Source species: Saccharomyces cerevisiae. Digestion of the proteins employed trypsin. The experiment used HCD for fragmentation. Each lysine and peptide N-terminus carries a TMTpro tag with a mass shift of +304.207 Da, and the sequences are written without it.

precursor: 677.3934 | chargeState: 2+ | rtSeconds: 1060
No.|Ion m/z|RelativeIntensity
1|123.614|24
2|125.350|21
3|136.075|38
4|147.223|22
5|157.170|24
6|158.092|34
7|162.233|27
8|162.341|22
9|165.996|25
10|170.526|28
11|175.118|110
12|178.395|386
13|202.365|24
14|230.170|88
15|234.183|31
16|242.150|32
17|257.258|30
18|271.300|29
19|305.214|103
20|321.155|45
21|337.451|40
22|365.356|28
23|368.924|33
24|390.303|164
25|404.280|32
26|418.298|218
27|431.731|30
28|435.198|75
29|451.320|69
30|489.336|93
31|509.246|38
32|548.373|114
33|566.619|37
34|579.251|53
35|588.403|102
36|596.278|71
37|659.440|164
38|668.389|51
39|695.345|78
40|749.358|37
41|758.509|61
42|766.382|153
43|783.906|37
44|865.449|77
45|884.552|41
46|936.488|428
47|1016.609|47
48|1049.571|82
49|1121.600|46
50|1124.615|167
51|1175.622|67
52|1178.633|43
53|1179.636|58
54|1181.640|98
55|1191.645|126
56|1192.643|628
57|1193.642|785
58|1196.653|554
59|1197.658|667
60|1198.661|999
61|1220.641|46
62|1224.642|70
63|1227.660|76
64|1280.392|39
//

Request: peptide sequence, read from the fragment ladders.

Taking the precursor at m/z 677.3934 with its charge of 2+, we get a neutral mass of 1352.772 Da.

y ladder, starting at 19.018 for water plus a proton, read from the C-terminus:
y1 175.118: +156.100 = R
y ion 509.246: +334.128 = an open gap
y ion 596.278: +87.032 = S
y ion 695.345: +99.067 = V
y ion 766.382: +71.037 = A
y ion 865.449: +99.067 = V
y ion 936.488: +71.039 = A
Spacing between the final y ion and MH+: 417.29 = L/I with the terminal +304.21

b ions in order from the N-terminus, measured from a proton (1.007):
b1 418.298: +417.291 = L/I with the terminal +304.21
b2 489.336: +71.038 = A
b3 588.403: +99.067 = V
b4 659.440: +71.037 = A
b5 758.509: +99.069 = V
b ion 1016.609: +258.100 = a mass that would fit E + E
The whole peptide (MH+ - H2O) lies 319.16 above the last b ion, matching a gap (could be R + Y, in either order)

From b 1016.609, y 509.246 and the neutral mass: 171.07 = a gap (could be G + N, in either order)
From b 1016.609, y 175.118 and the neutral mass: 163.06 = Y

Combined: LAVAVS<gap 171.07>YR. These steps give only the mass of each gap. L is written for L/I.

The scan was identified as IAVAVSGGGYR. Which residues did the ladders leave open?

The gap of 171.07 is GGG, calculated 171.064.
Calculated mass 1352.774 Da; observed 1352.772 Da.

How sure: 0.99
Annotation: {"imm. Y": 136.075, "y(1)-NH3": 158.092, "y(1)": 175.118, "int(AVA)": 242.150, "tag ion": 305.214, "y(2)-NH3": 321.155, "a(1)": 390.303, "b(1)": 418.298, "y(4)-NH3": 435.198, "b(2)": 489.336, "y(5)": 509.246, "y(6)-NH3": 579.251, "b(3)": 588.403, "y(6)": 596.278, "b(4)": 659.440, "precursor-H2O^2": 668.389, "y(7)": 695.345, "y(8)-NH3": 749.358, "b(5)": 758.509, "y(8)": 766.382, "y(9)": 865.449, "b(7)-H2O": 884.552, "y(10)": 936.488, "b(9)": 1016.609}